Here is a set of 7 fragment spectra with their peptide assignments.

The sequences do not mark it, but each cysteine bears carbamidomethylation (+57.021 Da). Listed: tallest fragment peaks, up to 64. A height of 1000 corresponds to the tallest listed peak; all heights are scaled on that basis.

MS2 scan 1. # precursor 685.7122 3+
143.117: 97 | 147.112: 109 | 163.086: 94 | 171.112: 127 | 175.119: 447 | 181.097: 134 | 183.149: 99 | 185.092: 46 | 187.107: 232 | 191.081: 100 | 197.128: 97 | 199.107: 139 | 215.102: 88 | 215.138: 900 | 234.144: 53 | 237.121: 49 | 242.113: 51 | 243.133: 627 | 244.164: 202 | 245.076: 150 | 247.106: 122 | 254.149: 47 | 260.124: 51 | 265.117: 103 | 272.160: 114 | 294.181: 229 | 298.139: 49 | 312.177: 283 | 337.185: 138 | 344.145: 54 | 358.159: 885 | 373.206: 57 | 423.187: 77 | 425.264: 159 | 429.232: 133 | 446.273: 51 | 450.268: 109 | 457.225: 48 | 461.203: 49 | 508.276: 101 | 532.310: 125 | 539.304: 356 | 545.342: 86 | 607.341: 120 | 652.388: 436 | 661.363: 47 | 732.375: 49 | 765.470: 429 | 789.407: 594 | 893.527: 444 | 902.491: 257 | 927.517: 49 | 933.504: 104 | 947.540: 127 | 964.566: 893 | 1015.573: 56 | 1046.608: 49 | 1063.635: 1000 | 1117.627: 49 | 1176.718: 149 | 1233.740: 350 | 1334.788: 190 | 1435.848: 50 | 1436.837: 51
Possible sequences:
1. LEDVYTTGIVAQLLNIHR	0.99
PTMs: none; Formula: C92H151N25O28; Calculated monoisotopic mass: 2054.1160 Da; Backbone bonds with an ion: 15 of 17; Observed mass: 2054.115 Da
Peak labels: 1063.635 = y9; 215.138 = a2; 964.566 = y8; 358.159 = b3; 243.133 = b2; 175.119 = y1; 893.527 = y7; 652.388 = y5; 765.470 = y6; 539.304 = y4; 1233.740 = y11; 312.177 = y2; 187.107 = int(DV-CO); 1334.788 = y12; 425.264 = y3; 245.076 = int(ED); 1176.718 = y10; 429.232 = a4; 947.540 = y8-NH3; 171.112 = int(GI); 247.106 = int(YT-H2O); 272.160 = int(TGI); 265.117 = int(YT); 143.117 = int(GI-CO); 215.102 = int(DV); 423.187 = int(YTTG); 373.206 = int(TTGI); 344.145 = int(EDV); 260.124 = int(TTG); 242.113 = int(TTG-H2O); 1046.608 = y9-NH3; 237.121 = int(YT-CO); 457.225 = b4; 254.149 = int(TGI-H2O)

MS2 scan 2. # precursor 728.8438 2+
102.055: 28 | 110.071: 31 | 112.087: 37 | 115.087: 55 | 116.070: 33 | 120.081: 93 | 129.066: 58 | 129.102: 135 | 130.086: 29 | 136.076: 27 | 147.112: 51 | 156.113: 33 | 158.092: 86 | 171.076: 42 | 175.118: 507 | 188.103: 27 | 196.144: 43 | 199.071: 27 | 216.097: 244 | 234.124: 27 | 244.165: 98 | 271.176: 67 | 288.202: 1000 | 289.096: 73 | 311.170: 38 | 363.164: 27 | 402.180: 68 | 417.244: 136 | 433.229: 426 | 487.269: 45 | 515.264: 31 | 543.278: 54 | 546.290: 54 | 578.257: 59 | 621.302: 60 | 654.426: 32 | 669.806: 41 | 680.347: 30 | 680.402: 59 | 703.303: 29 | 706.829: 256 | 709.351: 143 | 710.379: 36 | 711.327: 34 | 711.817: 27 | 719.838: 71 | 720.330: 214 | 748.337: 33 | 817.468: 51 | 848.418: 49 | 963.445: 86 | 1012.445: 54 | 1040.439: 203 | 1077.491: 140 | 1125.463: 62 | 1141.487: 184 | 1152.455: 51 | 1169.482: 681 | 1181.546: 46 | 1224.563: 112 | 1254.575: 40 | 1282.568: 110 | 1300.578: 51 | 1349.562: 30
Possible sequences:
1. TNFNDRYEEIR	0.99
PTMs: none; Formula: C62H93N19O22; Calculated monoisotopic mass: 1455.6743 Da; Backbone bonds with an ion: 8 of 10; Observed mass: 1455.673 Da
Peak labels: 288.202 = y2; 1169.482 = b9; 175.118 = y1; 433.229 = y6²⁺; 216.097 = b2; 720.330 = p-NH3²⁺; 1040.439 = b8; 1141.487 = a9; 709.351 = y5; 1077.491 = y8-NH3; 417.244 = y3; 1224.563 = y9-NH3; 1282.568 = b10; 120.081 = F immonium; 158.092 = y1-NH3; 963.445 = y7-NH3; 719.838 = p-H2O²⁺; 271.176 = y2-NH3; 621.302 = y9²⁺; 578.257 = int(RYEE); 546.290 = y4; 1012.445 = a8; 1152.455 = b9-NH3; 848.418 = y6-NH3; 669.806 = y10-NH3²⁺; 1254.575 = a10; 112.087 = R-NH3 immonium; 748.337 = b6; 102.055 = E immonium; 136.076 = Y immonium; 188.103 = a2; 363.164 = b3; 199.071 = b2-NH3

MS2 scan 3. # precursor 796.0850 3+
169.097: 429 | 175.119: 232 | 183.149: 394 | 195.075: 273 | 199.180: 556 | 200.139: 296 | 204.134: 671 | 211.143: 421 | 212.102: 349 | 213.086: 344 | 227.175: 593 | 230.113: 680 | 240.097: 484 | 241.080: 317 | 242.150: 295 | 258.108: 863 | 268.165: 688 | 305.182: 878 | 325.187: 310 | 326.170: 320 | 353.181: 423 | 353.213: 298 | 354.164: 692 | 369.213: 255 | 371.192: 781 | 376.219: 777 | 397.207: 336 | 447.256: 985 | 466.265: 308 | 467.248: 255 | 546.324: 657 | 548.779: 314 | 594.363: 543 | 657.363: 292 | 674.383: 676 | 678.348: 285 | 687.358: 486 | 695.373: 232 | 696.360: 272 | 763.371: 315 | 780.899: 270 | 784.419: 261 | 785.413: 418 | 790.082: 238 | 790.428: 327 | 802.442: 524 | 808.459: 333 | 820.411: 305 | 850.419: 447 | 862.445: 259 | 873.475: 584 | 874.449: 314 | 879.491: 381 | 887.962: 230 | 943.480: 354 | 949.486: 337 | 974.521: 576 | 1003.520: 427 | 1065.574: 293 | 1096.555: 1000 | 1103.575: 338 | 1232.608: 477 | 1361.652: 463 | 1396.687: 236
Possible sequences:
1. QELLQTIAKEEETAQQVAATGK	0.99
PTMs: none; Formula: C101H172N28O38; Calculated monoisotopic mass: 2385.2387 Da; Backbone bonds with an ion: 16 of 21; Observed mass: 2385.233 Da
Peak labels: 447.256 = y5; 305.182 = y3; 258.108 = b2; 371.192 = b3; 376.219 = y4; 354.164 = b3-NH3; 230.113 = a2; 674.383 = y7; 204.134 = y2; 546.324 = y6; 227.175 = int(LL); 873.475 = y9; 974.521 = y10; 199.180 = int(LL-CO); 802.442 = y8; 240.097 = b2-H2O; 1232.608 = y12; 1361.652 = y13; 353.181 = b3-H2O; 785.413 = y8-NH3; 879.491 = b8-H2O; 943.480 = y18-NH3²⁺; 1103.575 = y11; 808.459 = b7-H2O; 241.080 = b2-NH3; 466.265 = b4-H2O; 200.139 = int(AK); 242.150 = int(LQ); 657.363 = y7-NH3; 696.360 = b6-NH3; 780.899 = y15²⁺; 467.248 = b4-NH3; 790.082 = p-H2O³⁺; 695.373 = b6-H2O; 887.962 = y17²⁺

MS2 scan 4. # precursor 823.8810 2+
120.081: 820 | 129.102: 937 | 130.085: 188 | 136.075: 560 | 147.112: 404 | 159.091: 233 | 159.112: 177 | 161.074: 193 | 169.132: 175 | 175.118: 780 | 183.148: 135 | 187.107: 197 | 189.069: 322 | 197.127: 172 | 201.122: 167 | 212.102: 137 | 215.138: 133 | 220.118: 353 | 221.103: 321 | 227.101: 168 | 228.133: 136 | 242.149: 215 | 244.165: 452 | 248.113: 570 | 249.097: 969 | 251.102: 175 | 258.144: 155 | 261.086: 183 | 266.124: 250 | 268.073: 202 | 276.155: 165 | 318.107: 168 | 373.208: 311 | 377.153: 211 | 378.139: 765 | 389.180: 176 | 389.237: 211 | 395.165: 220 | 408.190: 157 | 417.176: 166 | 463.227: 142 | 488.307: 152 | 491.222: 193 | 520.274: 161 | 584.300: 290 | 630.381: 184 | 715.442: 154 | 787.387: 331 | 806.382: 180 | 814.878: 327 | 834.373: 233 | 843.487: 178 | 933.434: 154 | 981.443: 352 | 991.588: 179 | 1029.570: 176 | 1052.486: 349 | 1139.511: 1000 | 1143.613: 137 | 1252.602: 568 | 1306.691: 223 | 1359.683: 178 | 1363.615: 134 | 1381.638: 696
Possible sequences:
1. QHEISAFSYFFDR	0.99
PTMs: none; Formula: C77H103N19O22; Calculated monoisotopic mass: 1645.7525 Da; Backbone bonds with an ion: 7 of 12; Observed mass: 1645.747 Da
Peak labels: 1139.511 = y9; 249.097 = b2-NH3; 120.081 = F immonium; 175.118 = y1; 378.139 = b3-NH3; 1381.638 = y11; 248.113 = b2-H2O; 1252.602 = y10; 136.075 = Y immonium; 981.443 = y7; 1052.486 = y8; 814.878 = p-H2O²⁺; 266.124 = b2; 834.373 = y6; 395.165 = b3; 377.153 = b3-H2O; 491.222 = y7²⁺; 251.102 = int(SY); 201.122 = int(IS); 1363.615 = y11-H2O

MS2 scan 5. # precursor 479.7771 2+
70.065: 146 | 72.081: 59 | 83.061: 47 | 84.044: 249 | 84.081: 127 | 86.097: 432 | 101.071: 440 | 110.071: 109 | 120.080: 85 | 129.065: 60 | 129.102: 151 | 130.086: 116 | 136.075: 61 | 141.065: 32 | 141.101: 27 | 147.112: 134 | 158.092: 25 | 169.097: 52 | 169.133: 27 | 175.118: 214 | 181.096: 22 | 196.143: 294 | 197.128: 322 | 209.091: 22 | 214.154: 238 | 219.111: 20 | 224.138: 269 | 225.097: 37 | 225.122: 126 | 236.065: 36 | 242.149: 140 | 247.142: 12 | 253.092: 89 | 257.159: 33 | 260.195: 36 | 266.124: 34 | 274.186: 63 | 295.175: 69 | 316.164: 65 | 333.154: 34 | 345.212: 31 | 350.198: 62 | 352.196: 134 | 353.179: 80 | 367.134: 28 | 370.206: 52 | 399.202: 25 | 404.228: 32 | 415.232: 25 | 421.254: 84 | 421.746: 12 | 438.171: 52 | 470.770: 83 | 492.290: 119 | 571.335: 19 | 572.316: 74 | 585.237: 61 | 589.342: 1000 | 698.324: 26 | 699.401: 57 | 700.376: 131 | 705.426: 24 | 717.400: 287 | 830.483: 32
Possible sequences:
1. QLQPAFVR	0.99
PTMs: none; Formula: C44H71N13O11; Calculated monoisotopic mass: 957.5396 Da; Backbone bonds with an ion: 7 of 7; Protein: AAEL010345-PA (AaeL_AAEL010345, A0A1S4FPZ5); Observed mass: 957.540 Da
Peak labels: 589.342 = y5; 101.071 = a1; 86.097 = L/I immonium; 717.400 = y6; 224.138 = b2-H2O; 84.044 = Q-NH3 immonium; 214.154 = a2; 175.118 = y1; 70.065 = P immonium; 242.149 = b2; 352.196 = b3-H2O; 700.376 = y6-NH3; 225.122 = b2-NH3; 492.290 = y4; 120.080 = F immonium; 421.254 = y3; 470.770 = p-H2O²⁺; 353.179 = b3-NH3; 572.316 = y5-NH3; 295.175 = y5²⁺; 316.164 = int(PAF); 274.186 = y2; 72.081 = V immonium; 370.206 = b3; 169.097 = int(PA); 257.159 = y2-NH3; 830.483 = y7; 404.228 = y3-NH3; 141.101 = int(PA-CO); 415.232 = int(PAFV); 158.092 = y1-NH3; 219.111 = int(AF); 247.142 = int(FV)

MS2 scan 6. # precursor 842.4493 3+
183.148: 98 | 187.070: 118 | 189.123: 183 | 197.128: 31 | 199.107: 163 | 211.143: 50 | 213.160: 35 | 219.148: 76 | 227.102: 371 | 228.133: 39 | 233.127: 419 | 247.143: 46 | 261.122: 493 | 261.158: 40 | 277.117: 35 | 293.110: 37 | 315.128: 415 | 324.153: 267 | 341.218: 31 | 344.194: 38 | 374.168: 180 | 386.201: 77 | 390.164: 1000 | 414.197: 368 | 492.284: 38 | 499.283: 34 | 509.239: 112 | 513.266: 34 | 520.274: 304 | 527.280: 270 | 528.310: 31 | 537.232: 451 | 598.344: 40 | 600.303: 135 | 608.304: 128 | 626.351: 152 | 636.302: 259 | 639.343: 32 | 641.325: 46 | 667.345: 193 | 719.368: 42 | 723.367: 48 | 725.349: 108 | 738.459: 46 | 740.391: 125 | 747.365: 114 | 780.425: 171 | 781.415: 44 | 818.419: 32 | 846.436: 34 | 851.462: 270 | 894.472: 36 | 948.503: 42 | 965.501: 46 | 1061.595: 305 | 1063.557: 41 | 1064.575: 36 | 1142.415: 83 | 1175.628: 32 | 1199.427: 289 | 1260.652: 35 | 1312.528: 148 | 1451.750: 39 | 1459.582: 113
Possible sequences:
1. GEQVIVNPPEPVFLAPIPYEFVA	0.90
PTMs: none; Formula: C122H181N25O33; Calculated monoisotopic mass: 2524.3254 Da; Backbone bonds with an ion: 8 of 22; Protein: Large ribosomal subunit protein eL21 (AaeL_AAEL007715, Q0IEY4); Observed mass: 2524.326 Da
Peak labels: 315.128 = b3; 414.197 = b4; 527.280 = b5; 189.123 = y2; 780.425 = y21³⁺; 626.351 = b6; 740.391 = b7; 187.070 = b2; 725.349 = y6; 386.201 = a4; 723.367 = b7-NH3; 499.283 = a5

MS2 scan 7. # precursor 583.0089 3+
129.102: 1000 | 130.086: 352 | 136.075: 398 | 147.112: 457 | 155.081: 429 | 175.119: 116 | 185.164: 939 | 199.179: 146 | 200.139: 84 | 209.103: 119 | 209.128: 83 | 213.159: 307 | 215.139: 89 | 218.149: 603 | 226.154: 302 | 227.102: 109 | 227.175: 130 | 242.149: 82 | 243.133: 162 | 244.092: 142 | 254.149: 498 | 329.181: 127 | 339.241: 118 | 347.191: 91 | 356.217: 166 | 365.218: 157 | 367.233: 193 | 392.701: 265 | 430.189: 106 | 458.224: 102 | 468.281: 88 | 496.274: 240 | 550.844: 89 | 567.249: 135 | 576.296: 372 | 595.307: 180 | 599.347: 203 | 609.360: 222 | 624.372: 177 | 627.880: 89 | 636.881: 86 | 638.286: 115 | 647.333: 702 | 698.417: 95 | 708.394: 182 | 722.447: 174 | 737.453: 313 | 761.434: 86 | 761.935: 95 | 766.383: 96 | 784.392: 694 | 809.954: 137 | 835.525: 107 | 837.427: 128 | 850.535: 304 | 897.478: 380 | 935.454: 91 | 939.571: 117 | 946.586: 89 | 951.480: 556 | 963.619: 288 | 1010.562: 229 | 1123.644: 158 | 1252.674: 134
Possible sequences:
1. KPGVLELLLHATQEAK	0.99
PTMs: none; Formula: C79H135N21O23; Calculated monoisotopic mass: 1746.0040 Da; Backbone bonds with an ion: 13 of 15; Protein: Uncharacterized protein (5564091, A0A6I8U691); Observed mass: 1746.005 Da
Peak labels: 129.102 = y1-H2O; 185.164 = int(VL-CO); 647.333 = y6; 784.392 = y7; 218.149 = y2; 254.149 = int(PGV); 147.112 = y1; 155.081 = int(PG); 897.478 = y8; 576.296 = y5; 130.086 = y1-NH3; 737.453 = b7; 213.159 = int(VL); 850.535 = b8; 226.154 = b2; 963.619 = b9; 392.701 = y7²⁺; 496.274 = int(PGVLE); 1010.562 = y9; 609.360 = int(PGVLEL); 367.233 = int(PGVL); 624.372 = b6; 356.217 = int(LEL); 243.133 = int(LE); 1123.644 = y10; 365.218 = b4-NH3; 199.179 = int(LL-CO); 809.954 = y15²⁺; 1252.674 = y11; 227.175 = int(LL); 329.181 = y3-H2O; 209.103 = int(HA); 430.189 = int(ATQE); 458.224 = y4-NH3; 766.383 = y7-H2O; 761.935 = y14²⁺ isotope; 347.191 = y3; 627.880 = b12-H2O²⁺; 550.844 = b10²⁺; 946.586 = b9-NH3; 215.139 = int(LE-CO); 636.881 = b12²⁺; 761.434 = y14²⁺; 200.139 = y2-H2O; 209.128 = b2-NH3

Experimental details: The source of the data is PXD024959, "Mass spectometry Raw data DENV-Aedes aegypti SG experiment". Organisms in this study: Aedes aegypti and Dengue virus. Proteolytic enzyme: trypsin.